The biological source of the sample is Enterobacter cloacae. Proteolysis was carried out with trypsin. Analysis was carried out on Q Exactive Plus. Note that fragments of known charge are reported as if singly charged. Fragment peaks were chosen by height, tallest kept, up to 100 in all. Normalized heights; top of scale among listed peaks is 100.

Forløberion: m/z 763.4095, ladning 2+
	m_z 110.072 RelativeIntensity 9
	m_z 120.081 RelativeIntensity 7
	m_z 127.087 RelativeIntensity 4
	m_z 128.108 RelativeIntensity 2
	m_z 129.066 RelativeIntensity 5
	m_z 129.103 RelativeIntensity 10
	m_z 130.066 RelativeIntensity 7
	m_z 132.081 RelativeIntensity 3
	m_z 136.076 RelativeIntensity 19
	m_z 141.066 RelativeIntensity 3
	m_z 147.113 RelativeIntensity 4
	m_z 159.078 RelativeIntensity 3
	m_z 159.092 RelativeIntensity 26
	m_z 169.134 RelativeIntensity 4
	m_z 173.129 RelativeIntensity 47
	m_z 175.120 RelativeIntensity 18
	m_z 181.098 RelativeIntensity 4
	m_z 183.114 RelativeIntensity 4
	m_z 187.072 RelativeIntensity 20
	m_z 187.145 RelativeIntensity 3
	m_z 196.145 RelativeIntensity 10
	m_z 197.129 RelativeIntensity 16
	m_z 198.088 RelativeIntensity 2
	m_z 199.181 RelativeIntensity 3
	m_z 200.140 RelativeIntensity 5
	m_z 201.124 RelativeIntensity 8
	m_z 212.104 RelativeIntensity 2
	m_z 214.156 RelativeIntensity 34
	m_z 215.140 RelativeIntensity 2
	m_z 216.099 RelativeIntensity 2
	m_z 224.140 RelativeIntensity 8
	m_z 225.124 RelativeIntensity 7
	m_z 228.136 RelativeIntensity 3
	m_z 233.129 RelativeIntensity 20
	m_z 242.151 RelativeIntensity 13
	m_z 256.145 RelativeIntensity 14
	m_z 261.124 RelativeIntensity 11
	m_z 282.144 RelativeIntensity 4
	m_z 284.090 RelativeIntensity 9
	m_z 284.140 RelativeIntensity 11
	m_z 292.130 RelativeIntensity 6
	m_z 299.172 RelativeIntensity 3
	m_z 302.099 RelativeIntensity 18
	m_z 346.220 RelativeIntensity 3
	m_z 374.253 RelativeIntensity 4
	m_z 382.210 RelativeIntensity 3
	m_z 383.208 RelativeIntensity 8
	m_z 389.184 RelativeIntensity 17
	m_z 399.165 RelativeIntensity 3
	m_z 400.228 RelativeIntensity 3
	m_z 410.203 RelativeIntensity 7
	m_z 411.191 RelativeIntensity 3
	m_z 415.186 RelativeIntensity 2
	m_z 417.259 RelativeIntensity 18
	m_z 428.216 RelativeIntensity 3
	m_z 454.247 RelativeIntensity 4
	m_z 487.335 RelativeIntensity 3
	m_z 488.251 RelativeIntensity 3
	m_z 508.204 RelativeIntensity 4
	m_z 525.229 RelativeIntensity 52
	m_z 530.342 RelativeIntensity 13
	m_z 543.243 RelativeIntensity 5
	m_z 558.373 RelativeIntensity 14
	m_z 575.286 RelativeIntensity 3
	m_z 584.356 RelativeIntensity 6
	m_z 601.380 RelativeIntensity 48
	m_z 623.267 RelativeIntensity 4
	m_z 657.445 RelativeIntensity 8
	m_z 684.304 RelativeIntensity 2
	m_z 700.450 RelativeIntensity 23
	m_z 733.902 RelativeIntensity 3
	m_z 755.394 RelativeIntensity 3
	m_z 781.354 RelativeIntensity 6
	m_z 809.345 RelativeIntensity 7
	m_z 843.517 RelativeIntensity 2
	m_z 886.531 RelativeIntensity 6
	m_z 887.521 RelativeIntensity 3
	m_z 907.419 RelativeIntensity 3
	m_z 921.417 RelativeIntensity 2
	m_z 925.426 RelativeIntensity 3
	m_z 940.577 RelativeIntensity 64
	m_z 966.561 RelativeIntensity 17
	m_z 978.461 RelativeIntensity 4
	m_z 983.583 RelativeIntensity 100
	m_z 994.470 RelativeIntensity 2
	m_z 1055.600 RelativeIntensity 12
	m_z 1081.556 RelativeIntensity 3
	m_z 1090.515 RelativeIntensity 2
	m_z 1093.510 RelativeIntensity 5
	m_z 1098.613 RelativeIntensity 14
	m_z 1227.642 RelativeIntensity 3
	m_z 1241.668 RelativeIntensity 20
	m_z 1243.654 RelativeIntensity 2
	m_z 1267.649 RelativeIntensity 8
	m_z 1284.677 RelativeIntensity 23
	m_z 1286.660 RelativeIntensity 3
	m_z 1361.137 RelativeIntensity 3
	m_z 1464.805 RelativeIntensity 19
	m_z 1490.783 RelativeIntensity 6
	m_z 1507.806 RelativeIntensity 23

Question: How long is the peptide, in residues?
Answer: Residues: 13.

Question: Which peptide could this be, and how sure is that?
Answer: QLGEDPWVAIAK[+43.0058]R
Reliability: 90%

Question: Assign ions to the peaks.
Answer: 983.583 -> y8, 525.229 -> b5-H2O, 601.380 -> y5, 214.156 -> a2, 159.092 -> imm. W, 700.450 -> y6, 1284.677 -> y11, 187.072 -> int GE, 302.099 -> int GED, 417.259 -> y3, 175.120 -> y1, 966.561 -> y8-NH3, 256.145 -> int PW-CO, 1098.613 -> y9, 242.151 -> b2, 530.342 -> y4, 284.140 -> int PW, 284.090 -> int GED-H2O, 224.140 -> b2-H2O, 1267.649 -> y11-NH3, 383.208 -> int PWV, 410.203 -> b4-H2O, 225.124 -> b2-NH3, 809.345 -> b7-NH3, 886.531 -> y7, 584.356 -> y5-NH3, 543.243 -> b5, 623.267 -> b6-NH3, 454.247 -> int PWVA, 282.144 -> b3-NH3, 299.172 -> b3, 346.220 -> y2, 411.191 -> b4-NH3, 428.216 -> b4, 400.228 -> y3-NH3, 159.078 -> int GE-CO, 1227.642 -> y10, 399.165 -> int DPW, 415.186 -> int LGED